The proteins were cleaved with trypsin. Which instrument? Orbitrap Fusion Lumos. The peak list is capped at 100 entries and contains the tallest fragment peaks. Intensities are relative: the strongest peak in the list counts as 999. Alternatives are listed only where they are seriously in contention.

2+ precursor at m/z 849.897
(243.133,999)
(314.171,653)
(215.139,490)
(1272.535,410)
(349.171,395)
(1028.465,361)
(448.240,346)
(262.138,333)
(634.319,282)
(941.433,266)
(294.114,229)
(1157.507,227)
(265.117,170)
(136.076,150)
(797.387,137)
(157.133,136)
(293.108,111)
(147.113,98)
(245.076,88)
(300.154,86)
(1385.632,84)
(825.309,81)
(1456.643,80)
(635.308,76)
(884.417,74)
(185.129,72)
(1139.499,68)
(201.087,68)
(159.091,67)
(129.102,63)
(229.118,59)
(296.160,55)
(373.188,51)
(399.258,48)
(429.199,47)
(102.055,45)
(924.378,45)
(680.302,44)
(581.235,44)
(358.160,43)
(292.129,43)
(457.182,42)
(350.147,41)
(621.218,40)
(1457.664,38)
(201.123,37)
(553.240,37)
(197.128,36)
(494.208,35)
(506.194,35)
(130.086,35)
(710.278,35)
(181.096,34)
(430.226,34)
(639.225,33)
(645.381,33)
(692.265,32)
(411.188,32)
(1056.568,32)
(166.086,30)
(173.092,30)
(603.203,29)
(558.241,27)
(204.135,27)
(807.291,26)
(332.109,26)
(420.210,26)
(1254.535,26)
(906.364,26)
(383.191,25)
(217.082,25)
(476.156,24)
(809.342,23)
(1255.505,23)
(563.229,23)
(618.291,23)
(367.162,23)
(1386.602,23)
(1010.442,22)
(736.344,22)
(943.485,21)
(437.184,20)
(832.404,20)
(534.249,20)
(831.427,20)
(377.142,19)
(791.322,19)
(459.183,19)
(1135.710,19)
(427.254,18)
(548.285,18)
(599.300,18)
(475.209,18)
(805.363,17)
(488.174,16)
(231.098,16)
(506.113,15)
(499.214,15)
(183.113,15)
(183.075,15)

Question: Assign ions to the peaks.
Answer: 147.113 (y1 +K) | 262.138 (y2 +D) | 349.171 (y3 +S) | 448.240 (y4 +V) | 634.319 (y5 +W) | 797.387 (y6 +Y) | 884.417 (y7 +S) | 941.433 (y8 +G) | 1028.465 (y9 +S) | 1157.507 (y10 +E) | 1272.535 (y11 +D) | 1385.632 (y12 +L) | 1456.643 (y13 +A) | 243.133 (b2 +LE) | 314.171 (b3 +A) | 427.254 (b4 +L) | 129.102 (y1-H2O) | 130.086 (y1-NH3) | 430.226 (y4-H2O) | 1139.499 (y10-H2O) | 1254.535 (y11-H2O) | 1255.505 (y11-NH3) | 296.160 (b3-H2O) | 215.139 (a2) | 399.258 (a4) | 157.133 (int(AL-CO)) | 173.092 (int(EA-CO)) | 183.075 (int(EA-H2O)) | 185.129 (int(AL)) | 201.087 (int(EA)) | 201.123 (int(LD-CO)) | 217.082 (int(ES)) | 229.118 (int(LD)) | 245.076 (int(DE)) | 300.154 (int(ALD)) | 332.109 (int(DES)) | 350.147 (int(YW)) | 358.160 (int(LDE)) | 373.188 (int(WVS)) | 429.199 (int(EALD)) | 437.184 (int(SYW)) | 102.055 (immonium E) | 136.076 (immonium Y) | 159.091 (immonium W)

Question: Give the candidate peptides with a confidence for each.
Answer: LEALDESGSYWVSDK
Assignment confidence: confident, 99%

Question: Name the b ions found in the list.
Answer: b2, b3 and b4.